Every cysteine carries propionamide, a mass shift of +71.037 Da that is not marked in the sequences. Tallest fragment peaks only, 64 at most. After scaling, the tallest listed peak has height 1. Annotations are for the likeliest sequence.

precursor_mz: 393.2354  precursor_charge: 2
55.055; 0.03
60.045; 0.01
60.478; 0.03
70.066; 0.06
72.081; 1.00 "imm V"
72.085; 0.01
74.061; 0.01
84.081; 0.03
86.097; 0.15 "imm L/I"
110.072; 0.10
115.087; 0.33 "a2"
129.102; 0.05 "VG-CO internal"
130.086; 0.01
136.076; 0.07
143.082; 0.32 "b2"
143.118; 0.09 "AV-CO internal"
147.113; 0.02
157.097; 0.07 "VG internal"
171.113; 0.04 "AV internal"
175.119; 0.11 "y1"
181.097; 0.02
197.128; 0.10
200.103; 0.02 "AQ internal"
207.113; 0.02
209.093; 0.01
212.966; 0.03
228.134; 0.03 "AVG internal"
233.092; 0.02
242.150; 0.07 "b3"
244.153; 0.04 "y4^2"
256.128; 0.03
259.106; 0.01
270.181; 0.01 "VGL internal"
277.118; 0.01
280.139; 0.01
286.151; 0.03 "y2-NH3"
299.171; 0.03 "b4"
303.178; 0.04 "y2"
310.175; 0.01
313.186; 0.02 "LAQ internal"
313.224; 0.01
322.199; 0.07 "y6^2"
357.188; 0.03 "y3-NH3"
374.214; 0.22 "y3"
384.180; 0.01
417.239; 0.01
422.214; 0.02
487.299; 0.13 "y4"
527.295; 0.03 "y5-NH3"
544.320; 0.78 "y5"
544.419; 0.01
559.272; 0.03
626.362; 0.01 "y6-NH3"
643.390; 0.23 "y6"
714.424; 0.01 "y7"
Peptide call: AAVGLAQR
How sure: 99%
Runners-up: none in contention
PTMs: none
Elemental formula: C33H60N12O10
Calculated mass: 784.4555 Da
Bonds covered: 7 of 7
From protein: Medium-chain specific acyl-CoA dehydrogenase, mitochondrial (ACADM, Q3SZB4)
Protein positions: 287-294
Species: Bos taurus
Precursor neutral mass: 784.456 Da
Termini: one end was not made by the enzyme
Order not shown by the fragments: none

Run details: Taxon: Bos taurus. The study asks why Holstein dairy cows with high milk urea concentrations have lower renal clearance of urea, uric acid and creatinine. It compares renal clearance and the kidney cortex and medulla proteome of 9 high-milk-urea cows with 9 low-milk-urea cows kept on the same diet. Sample details: strain: German Holstein; material: kidney cortex and medulla; medium: total mixed ration, 15% crude protein. Proteolysis: trypsin. Analysis was carried out on Q Exactive HF.